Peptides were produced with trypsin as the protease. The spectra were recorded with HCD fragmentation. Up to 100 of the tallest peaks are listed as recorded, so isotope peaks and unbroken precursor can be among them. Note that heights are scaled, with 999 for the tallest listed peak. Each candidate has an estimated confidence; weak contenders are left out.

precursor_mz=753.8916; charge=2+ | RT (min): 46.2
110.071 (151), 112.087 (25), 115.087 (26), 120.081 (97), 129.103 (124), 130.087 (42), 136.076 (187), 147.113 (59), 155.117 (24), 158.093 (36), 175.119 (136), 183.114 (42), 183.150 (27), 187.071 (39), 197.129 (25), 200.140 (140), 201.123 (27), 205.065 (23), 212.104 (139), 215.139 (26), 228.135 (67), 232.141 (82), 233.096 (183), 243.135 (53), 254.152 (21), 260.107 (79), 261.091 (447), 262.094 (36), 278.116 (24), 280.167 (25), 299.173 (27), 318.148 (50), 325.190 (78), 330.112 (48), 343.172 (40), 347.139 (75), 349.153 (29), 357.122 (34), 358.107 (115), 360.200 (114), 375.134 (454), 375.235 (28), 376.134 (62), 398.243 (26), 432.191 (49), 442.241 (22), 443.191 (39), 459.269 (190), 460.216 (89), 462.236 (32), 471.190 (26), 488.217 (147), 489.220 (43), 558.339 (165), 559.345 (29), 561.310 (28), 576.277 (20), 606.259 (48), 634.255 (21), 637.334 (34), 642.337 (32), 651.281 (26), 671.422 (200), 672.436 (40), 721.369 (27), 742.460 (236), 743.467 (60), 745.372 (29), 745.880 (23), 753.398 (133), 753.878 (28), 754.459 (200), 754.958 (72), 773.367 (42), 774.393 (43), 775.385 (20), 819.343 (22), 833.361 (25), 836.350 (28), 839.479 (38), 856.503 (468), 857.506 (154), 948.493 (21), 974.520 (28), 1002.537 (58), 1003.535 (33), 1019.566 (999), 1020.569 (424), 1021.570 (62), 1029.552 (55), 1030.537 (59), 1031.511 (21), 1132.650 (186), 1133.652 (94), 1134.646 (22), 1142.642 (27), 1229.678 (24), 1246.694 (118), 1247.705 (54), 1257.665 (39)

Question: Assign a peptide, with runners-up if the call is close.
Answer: M[Oxidation]P[Oxidation]NIYNALVVQGR (fairly high)

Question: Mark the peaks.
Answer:
  175.119 y1
  232.141 y2
  360.200 y3
  459.269 y4
  558.339 y5
  671.422 y6
  742.460 y7
  856.503 y8
  1019.566 y9
  1132.650 y10
  1246.694 y11
  261.091 b2
  375.134 b3
  488.217 b4
  651.281 b5
  158.093 y1-NH3
  343.172 y3-NH3
  442.241 y4-NH3
  839.479 y8-NH3
  1002.537 y9-NH3
  1229.678 y11-NH3
  357.122 b3-H2O
  358.107 b3-NH3
  471.190 b4-NH3
  634.255 b5-NH3
  819.343 b7-NH3
  233.096 a2
  347.139 a3
  745.372 p-NH3(2+)
  200.140 int(NI-CO)
  228.135 int(NI)
  278.116 int(YN)
  299.173 int(NAL)
  349.153 int(YNA)
  398.243 int(NALV)
  462.236 int(IYNA)
  112.087 Imm-R-NH3
  136.076 Imm-Y
  262.094 b2 13C
  376.134 b3 13C
  489.220 b4 13C
  559.345 y5 13C
  743.467 y7 13C
  745.880 p-NH3(2+) 13C
  857.506 y8 13C
  1003.535 y9-NH3 13C
  1020.569 y9 13C
  1021.570 y9 13C2
  1133.652 y10 13C
  1134.646 y10 13C2
  1247.705 y11 13C

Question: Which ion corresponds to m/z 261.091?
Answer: The peak at m/z 261.091 is the ion b2, which here means the first 2 residues (MP), charge 1+.

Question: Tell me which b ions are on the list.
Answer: b2, b3, b4 and b5.